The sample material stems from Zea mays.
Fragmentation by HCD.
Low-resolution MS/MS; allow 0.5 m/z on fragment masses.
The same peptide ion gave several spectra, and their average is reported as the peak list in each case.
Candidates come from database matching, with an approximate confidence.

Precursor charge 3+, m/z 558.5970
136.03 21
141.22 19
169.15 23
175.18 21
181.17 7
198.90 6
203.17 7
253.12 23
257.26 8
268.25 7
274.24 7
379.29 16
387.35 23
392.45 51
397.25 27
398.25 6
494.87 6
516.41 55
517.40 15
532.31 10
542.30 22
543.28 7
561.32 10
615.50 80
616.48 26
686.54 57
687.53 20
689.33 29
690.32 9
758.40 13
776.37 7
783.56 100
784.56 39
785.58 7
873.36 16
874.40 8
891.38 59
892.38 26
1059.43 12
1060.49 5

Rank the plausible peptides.
1) HDGSYESDPAVEIVR (prob. 99%)

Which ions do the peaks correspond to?
175.18: y1 | 274.24: y2 | 387.35: y3 | 516.41: y4 | 615.50: y5 | 686.54: y6 | 783.56: y7 | 392.45: y7(2+) | 253.12: b2 | 397.25: b4 | 689.33: b6 | 776.37: b7 | 891.38: b8 | 494.87: b9(2+) | 1059.43: b10 | 257.26: y2-NH3 | 379.29: b4-H2O | 542.30: b5-H2O | 758.40: b7-H2O | 873.36: b8-H2O | 532.31: a5 | 136.03: imm. Y | 398.25: b4 iso1 | 517.40: y4 iso1 | 543.28: b5-H2O iso1 | 616.48: y5 iso1 | 687.53: y6 iso1 | 690.32: b6 iso1 | 784.56: y7 iso1 | 874.40: b8-H2O iso1 | 892.38: b8 iso1 | 1060.49: b10 iso1

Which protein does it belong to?
Histone acetyltransferase type B catalytic subunit (HAT1, Q8LPU4), residues 151 to 165.

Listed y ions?
y1, y2, y3, y4, y5, y6 and y7.

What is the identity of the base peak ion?
Ion y7 is the peak at m/z 783.56: the last 7 residues (PAVEIVR), charge 1+.